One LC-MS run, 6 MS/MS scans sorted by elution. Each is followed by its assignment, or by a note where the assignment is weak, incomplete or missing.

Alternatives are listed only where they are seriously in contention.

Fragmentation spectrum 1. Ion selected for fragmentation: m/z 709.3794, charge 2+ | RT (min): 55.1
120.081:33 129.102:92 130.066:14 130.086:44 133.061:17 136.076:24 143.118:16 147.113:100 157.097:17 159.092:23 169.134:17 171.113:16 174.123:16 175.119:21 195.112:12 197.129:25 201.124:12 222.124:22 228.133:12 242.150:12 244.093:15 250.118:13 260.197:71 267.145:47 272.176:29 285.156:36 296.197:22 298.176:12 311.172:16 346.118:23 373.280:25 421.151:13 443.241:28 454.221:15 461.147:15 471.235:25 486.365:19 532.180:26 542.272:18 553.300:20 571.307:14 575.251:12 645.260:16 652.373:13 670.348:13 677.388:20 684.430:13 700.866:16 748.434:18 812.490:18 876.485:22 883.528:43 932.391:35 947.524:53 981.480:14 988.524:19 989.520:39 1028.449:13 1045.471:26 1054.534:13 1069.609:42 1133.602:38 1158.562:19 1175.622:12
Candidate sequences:
1. (fo)-KQWAQM(ox)DIIIK (confidence 85%)
Monoisotopic mass: 1416.7435 Da | Matched intensity: 58%
Annotated peaks: y1 147.113, y2 260.197, y3 373.280, y4 486.365, y6 748.434, y7 876.485, y8 947.524, y9 1133.602, b1 157.097, b2 285.156, b3 471.235, b4 542.272, b7 932.391, b8 1045.471, b9 1158.562, y1-NH3 130.086, y6-CH4SO 684.430, y7-CH4SO 812.490, y8-CH4SO 883.528, y9-CH4SO 1069.609, b2-H2O 267.145, b8-CH4SO 981.480, b8-NH3 1028.449, a1 129.102, a3 443.241, parent-NH3++ 700.866, immonium W 159.092

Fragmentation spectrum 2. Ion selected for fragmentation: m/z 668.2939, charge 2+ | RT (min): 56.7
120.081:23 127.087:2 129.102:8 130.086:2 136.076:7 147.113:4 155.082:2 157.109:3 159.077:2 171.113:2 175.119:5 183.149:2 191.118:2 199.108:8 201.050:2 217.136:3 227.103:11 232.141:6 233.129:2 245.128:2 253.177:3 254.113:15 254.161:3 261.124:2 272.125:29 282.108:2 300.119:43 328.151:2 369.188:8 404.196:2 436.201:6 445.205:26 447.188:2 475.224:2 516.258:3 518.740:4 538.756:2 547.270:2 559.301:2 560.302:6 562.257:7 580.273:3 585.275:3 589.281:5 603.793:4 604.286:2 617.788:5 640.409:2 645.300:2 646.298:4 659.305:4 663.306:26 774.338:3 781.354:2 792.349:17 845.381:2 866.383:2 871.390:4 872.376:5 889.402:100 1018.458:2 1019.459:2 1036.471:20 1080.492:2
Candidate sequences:
1. (fo)-DGVFPETSNEGR (confidence 80%)
Annotated peaks: y1 175.119, y2 232.141, y4 475.224, y5 562.257, y6 663.306, y7 792.349, y8 889.402, y8++ 445.205, y9 1036.471, y9++ 518.740, b2 201.050, b3 300.119, b4 447.188, b7 774.338, y1-H2O 157.109, y6-H2O 645.300, y8-H2O 871.390, y8-NH3 872.376, y8-H2O++ 436.201, y9-H2O 1018.458, b3-H2O 282.108, a3 272.125, int(PE-CO) 199.108, int(FP-CO) 217.136, int(PE) 227.103, int(FP) 245.128, int(PET) 328.151, immonium F 120.081, y9-H2O iso1 1019.459

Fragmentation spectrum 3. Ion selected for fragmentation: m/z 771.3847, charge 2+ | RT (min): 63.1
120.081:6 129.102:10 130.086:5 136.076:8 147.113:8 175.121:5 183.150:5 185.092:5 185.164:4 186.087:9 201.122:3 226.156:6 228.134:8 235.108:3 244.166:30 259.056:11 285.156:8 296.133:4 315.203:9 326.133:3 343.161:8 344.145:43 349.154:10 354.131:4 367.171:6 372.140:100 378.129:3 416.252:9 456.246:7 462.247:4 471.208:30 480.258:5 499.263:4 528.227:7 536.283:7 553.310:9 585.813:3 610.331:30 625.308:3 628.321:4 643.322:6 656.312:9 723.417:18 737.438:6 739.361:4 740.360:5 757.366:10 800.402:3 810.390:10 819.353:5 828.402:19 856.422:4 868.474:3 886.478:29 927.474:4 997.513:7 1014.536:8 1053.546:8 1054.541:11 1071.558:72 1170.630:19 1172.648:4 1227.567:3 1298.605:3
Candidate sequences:
1. (fo)-DDLVGQYIGHTAPK (confidence 85%)
Monoisotopic mass: 1540.7522 Da | Matched intensity: 76%
Annotated peaks: y1 147.113, y2 244.166, y3 315.203, y4 416.252, y5 553.310, y6 610.331, y7 723.417, y8 886.478, y9 1014.536, y10 1071.558, y10++ 536.283, y11 1170.630, y11++ 585.813, b2 259.056, b3 372.140, b4 471.208, b5 528.227, b7 819.353, b11 1227.567, b12 1298.605, y1-H2O 129.102, y1-NH3 130.086, y2-H2O 226.156, y8-H2O 868.474, y9-NH3 997.513, y9-NH3++ 499.263, y10-H2O 1053.546, y10-NH3 1054.541, b3-H2O 354.131, a3 344.145, int(GQ) 186.087, int(VGQ) 285.156, int(GHT) 296.133, int(GHTA) 367.171, immonium Y 136.076

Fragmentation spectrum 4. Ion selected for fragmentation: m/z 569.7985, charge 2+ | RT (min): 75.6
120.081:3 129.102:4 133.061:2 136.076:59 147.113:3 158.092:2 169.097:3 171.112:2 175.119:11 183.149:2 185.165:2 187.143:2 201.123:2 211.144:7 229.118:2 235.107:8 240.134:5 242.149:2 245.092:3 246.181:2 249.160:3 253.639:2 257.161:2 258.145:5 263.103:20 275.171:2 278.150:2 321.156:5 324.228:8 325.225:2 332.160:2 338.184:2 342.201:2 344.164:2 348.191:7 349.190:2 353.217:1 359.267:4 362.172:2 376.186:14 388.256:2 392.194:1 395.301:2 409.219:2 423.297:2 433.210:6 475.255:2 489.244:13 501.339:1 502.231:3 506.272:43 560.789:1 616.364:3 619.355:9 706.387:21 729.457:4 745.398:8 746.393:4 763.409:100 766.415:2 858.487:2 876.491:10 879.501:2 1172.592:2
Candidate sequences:
1. (fo)-AYLGSLPAYR (confidence 90%)
Monoisotopic mass: 1137.5819 Da | Matched intensity: 82%
Annotated peaks: y1 175.119, y2 338.184, y3 409.219, y4 506.272, y5 619.355, y6 706.387, y7 763.409, y8 876.491, b2 263.103, b3 376.186, b4 433.210, y1-NH3 158.092, y2-NH3 321.156, y3-NH3 392.194, y4-NH3 489.244, y7-H2O 745.398, y8-H2O 858.487, b2-H2O 245.092, b5-H2O 502.231, a2 235.107, a3 348.191, parent-H2O++ 560.789, int(PA) 169.097, int(LG) 171.112, int(LP-CO) 183.149, int(SL) 201.123, int(LP) 211.144, int(LGS-H2O) 240.134, int(LGS) 258.145, int(PAY) 332.160, immonium Y 136.076

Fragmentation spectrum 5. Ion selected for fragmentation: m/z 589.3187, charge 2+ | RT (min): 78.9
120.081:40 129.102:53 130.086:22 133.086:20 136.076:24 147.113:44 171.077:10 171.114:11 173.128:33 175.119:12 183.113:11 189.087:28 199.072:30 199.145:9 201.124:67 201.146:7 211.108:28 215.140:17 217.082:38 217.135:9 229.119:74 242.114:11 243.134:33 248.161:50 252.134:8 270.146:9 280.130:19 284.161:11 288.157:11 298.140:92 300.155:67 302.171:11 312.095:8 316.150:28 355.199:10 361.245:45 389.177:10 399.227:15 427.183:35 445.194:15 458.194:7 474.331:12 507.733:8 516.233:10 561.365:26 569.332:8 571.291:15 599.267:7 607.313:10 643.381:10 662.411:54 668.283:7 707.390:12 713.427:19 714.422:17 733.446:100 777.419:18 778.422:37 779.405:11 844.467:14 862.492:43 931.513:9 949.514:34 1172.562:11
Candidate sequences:
1. (fo)-SLSEATSILTK (confidence 90%)
Monoisotopic mass: 1176.6238 Da | Matched intensity: 64%
Annotated peaks: y1 147.113, y2 248.161, y3 361.245, y4 474.331, y5 561.365, y6 662.411, y7 733.446, y8 862.492, y9 949.514, b2 229.119, b3 316.150, b4 445.194, b5 516.233, y1-H2O 129.102, y1-NH3 130.086, y9-H2O 931.513, b2-H2O 211.108, b3-H2O 298.140, b4-H2O 427.183, b6-H2O 599.267, a2 201.124, a3 288.157, int(TS-H2O) 171.077, int(TS) 189.087, int(SE-H2O) 199.072, int(LT) 215.140, int(SE) 217.082, int(TSI-H2O) 284.161, int(TSI) 302.171

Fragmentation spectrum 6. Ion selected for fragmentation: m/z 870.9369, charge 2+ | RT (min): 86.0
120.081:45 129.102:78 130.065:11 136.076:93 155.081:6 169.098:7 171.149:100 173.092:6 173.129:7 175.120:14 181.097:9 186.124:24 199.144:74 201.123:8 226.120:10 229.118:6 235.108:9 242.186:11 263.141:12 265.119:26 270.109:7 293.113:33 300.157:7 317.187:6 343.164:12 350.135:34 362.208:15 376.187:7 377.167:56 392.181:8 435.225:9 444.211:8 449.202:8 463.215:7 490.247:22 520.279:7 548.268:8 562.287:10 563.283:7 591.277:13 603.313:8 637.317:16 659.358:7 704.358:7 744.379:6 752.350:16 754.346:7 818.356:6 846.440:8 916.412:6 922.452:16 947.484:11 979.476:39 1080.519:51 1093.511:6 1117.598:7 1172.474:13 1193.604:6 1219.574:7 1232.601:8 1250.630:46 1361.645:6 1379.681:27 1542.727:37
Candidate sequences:
1. VVYEGLTGGLDFLKDD (confidence 99%)
Monoisotopic mass: 1739.8618 Da | Matched intensity: 72%
Annotated peaks: y3 377.167, y4 490.247, y5 637.317, y6 752.350, y8 922.452, y9 979.476, y10 1080.519, y11 1193.604, y12 1250.630, y13 1379.681, y14 1542.727, b2 199.144, b3 362.208, b5 548.268, y12-H2O 1232.601, y13-H2O 1361.645, b7-H2O 744.379, a2 171.149, a5 520.279, int(LD-CO) 201.123, int(LD) 229.118, int(LK) 242.186, int(VY) 263.141, int(YE-CO) 265.119, int(YE) 293.113, int(EGL) 300.157, int(GGLD) 343.164, int(YEG) 350.135, int(LDF) 376.187, int(VYE) 392.181, int(VYEG) 449.202, immonium F 120.081, immonium Y 136.076

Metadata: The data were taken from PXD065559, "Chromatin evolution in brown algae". Nuclei isolation and acid extraction of histones, TCA precipitation, short run on 14% SDS-PAGE, in-gel trypsin digestion; nanoLC-MS/MS on C18 with Orbitrap Astral (DDA, HCD) or Orbitrap Exploris 480. Conditions of this sample: organism: Undaria pinnatifida; medium: Provasoli enriched seawater; extract: acid-extracted histones, in-gel trypsin digest; method: Orbitrap Astral, data-dependent acquisition. Proteolysis: trypsin. MS/MS fragmentation: HCD.